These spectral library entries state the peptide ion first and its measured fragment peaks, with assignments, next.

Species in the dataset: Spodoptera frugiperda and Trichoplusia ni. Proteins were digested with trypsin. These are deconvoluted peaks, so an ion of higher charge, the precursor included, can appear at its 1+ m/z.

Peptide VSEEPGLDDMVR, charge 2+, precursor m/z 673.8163
902.441 (100) = y8 | 1116.602 (46) | 760.432 (36) | 873.515 (18) | 689.394 (16)
576.311 (15) | 203.122 (13) = int(MV-28) | 805.388 (13) = y7 | 298.140 (11) = b3-18 | 1247.581 (10)
155.118 (9) | 1031.487 (8) = y9 | 635.283 (7) = y5 | 346.126 (7) = int(SEE) | 520.254 (7) = y4
1059.577 (6) | 1160.534 (6) = y10 | 405.228 (5) = y3 | 1002.559 (5) | 169.097 (5) = b2-18
187.108 (4) = b2 | 259.093 (4) = int(EE) | 217.082 (4) = int(SE) | 175.119 (4) = y1 | 375.134 (4)
1013.474 (4) = y9-18 | 794.405 (4) | 475.262 (4) | 231.118 (4) = int(MV) | 445.197 (4) = b4
159.113 (3) = a2 | 244.092 (3) | 908.537 (3) | 748.367 (3) = y6 | 474.200 (3)
1070.600 (2) | 316.150 (2) = b3 | 885.415 (2) = y8-17 | 383.193 (2) = int(PGLD) | 241.082 (2) = int(EE-18)
488.218 (2) | 1142.516 (2) = y10-18 | 199.071 (2) = int(SE-18) | 147.113 (2) | 357.173 (2)
428.213 (2) | 189.087 (2) = int(SE-28) | 559.275 (2) | 258.145 (2) | 1327.724 (2)
552.277 (2) | 129.102 (2) | 863.449 (2) | 907.518 (1) | 288.138 (1)
417.197 (1) = a4 | 439.194 (1) | 325.152 (1) | 460.224 (1) | 231.096 (1) = int(EE-28)
297.156 (1) | 1072.583 (1) | 214.119 (1) | 427.183 (1) = b4-18
Confidence: secure

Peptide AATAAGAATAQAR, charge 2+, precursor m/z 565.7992
745.398 (100) = y8 | 816.434 (67) = y9 | 617.338 (29) = y6 | 297.155 (24) = b4-18 | 226.119 (20) = b3-18
244.130 (20) = b3 | 887.476 (15) = y10 | 546.301 (14) = y5 | 688.371 (13) = y7 | 315.167 (11) = b4
173.092 (8) = int(AT) | 368.192 (7) = b5-18 | 269.161 (7) | 175.119 (7) = y1 | 988.515 (6) = y11
888.464 (6) | 341.178 (4) | 143.081 (4) = b2 | 425.216 (4) = b6-18 | 178.235 (4)
445.253 (4) = y4 | 354.179 (4) | 443.228 (3) = b6 | 272.173 (3) | 145.097 (3) = int(AT-28)
340.201 (2) | 129.102 (2) | 506.891 (2) | 1096.025 (2) | 521.279 (2) = y12-18^2
283.143 (2) | 244.158 (2) | 147.112 (2) | 415.856 (2) | 405.369 (2)
271.139 (2) = int(AQA) | 313.917 (2) | 343.008 (2) | 326.883 (2) | 207.645 (2)
255.147 (2) | 200.105 (2) = int(AQ) | 191.328 (2) | 178.705 (2) | 184.124 (2)
137.106 (1) | 133.023 (1)
Confidence: secure

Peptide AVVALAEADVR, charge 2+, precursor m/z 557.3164
844.453 (100) = y8 | 660.333 (92) = y6 | 773.415 (62) = y7 | 171.113 (56) = b2 | 943.519 (44) = y9
274.189 (40) = y2 | 270.182 (34) = b3 | 143.118 (32) = a2 | 341.219 (22) = b4 | 589.297 (21) = y5
512.328 (20) | 129.102 (14) | 229.119 (13) | 197.128 (13) | 175.119 (12) = y1
771.368 (11) | 201.124 (8) | 147.113 (7) | 261.157 (7) | 460.251 (7) = y4
944.536 (7) | 300.155 (7) | 376.184 (7) | 120.081 (7) | 355.236 (6) = int(VALA)
228.134 (6) | 284.197 (6) = int(VAL) | 885.507 (6) | 185.128 (6) = int(AL) | 538.313 (5)
136.076 (5) | 256.168 (4) = int(ALA) | 242.150 (4) | 178.248 (4) | 225.159 (4)
293.705 (4) | 387.213 (4) = y7^2 | 157.134 (3) = int(AL-28) | 246.051 (3) | 189.198 (3)
158.092 (3) = y1-17 | 130.086 (3) | 143.813 (3) | 129.867 (3)
Confidence: secure

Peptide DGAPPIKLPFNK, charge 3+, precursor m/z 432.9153
1053.647 (100) = y9 | 956.592 (97) = y8 | 363.025 (72) | 173.056 (68) = b2 | 505.275 (59) = y4
361.027 (48) | 210.951 (48) | 129.102 (42) = y1-18 | 291.134 (32) | 136.075 (25)
261.157 (24) = y2 | 415.038 (23) | 183.149 (14) | 145.061 (14) = a2 | 208.953 (14)
141.102 (13) = int(AP-28) | 436.296 (12) | 147.113 (12) = y1 | 746.456 (11) = y6 | 308.198 (11) = int(PPI)
345.018 (10) | 130.087 (10) = y1-17 | 549.378 (10) = int(PPIKL) | 618.356 (10) = y5 | 120.081 (10) = immonium F
346.977 (10) | 531.362 (9) | 169.098 (7) = int(AP) | 130.066 (7) | 233.165 (7)
417.032 (7) | 181.062 (7) | 1170.740 (7) | 244.094 (7) = b3 | 256.612 (7)
127.050 (7) | 166.790 (7) | 268.393 (6) | 986.094 (6) | 519.318 (6)
428.180 (6) | 253.142 (6) = y4^2 | 233.405 (6) | 217.056 (6) | 198.087 (5)
136.054 (5) | 159.091 (5)
Confidence: secure

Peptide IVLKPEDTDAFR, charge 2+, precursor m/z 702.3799
950.424 (100) = y8 | 1403.762 (53) = precursor | 129.103 (26) | 213.160 (16) = b2 | 242.188 (15) = int(LK)
947.497 (13) | 1177.578 (12) | 1191.607 (11) = y10 | 185.165 (11) = a2 | 393.226 (8) = y3
1078.504 (7) = y9 | 609.298 (6) = y5 | 475.716 (6) = y8^2 | 836.391 (6) | 329.193 (6)
1048.546 (4) | 935.460 (4) | 539.766 (3) = y9^2 | 175.120 (3) = y1 | 724.323 (2) = y6
359.299 (2) | 853.365 (2) = y7 | 1129.131 (2) | 326.244 (2) = b3 | 508.869 (2)
156.301 (1) | 150.103 (1)
Confidence: secure